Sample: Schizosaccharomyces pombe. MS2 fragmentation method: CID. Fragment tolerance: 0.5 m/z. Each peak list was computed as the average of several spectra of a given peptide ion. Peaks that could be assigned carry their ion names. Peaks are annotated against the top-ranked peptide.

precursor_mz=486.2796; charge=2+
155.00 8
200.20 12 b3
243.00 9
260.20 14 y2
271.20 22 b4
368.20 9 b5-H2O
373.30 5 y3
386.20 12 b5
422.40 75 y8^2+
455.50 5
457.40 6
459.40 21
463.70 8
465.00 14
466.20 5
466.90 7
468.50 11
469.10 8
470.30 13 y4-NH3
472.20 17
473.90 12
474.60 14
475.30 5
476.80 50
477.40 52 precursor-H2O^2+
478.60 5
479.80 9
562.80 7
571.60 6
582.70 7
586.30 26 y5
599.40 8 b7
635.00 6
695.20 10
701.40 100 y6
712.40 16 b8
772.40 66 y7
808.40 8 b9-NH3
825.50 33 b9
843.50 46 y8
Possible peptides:
  GAAADVNILK (99%)
Modified residues: none; Formula: C42H74N12O14; Calculated monoisotopic mass: 970.5447 Da; Bond coverage: 7 of 9; From protein: FACT complex subunit spt16 (spt16, O94267); Residues whose order the peaks leave open: G1-A2, V6-N7